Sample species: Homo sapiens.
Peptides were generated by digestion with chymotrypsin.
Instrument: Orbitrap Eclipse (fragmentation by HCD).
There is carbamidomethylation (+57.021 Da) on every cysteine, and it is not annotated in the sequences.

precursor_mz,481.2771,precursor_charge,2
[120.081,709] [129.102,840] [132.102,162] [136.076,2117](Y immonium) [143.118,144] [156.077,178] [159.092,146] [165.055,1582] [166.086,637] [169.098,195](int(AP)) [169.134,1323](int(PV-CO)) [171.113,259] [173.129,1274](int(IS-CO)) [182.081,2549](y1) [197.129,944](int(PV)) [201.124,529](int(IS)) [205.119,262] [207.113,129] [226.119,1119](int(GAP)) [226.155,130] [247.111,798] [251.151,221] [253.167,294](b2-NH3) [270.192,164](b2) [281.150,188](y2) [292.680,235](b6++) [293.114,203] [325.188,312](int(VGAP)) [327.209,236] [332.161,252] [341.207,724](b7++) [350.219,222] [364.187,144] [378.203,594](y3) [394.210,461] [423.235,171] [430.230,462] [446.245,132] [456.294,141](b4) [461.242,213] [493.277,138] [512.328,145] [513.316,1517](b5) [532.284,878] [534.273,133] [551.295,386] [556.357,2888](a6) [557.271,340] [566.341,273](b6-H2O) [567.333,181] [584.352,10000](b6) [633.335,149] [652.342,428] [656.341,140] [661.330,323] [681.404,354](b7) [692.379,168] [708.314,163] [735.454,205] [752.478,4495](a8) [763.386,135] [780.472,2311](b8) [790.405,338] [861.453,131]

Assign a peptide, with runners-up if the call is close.
RISVGAPVY
How sure: firm, 99%
Other contenders: none

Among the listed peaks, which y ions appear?
y1, y2 and y3.

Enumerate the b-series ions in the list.
b2, b4, b5, b6, b7 and b8.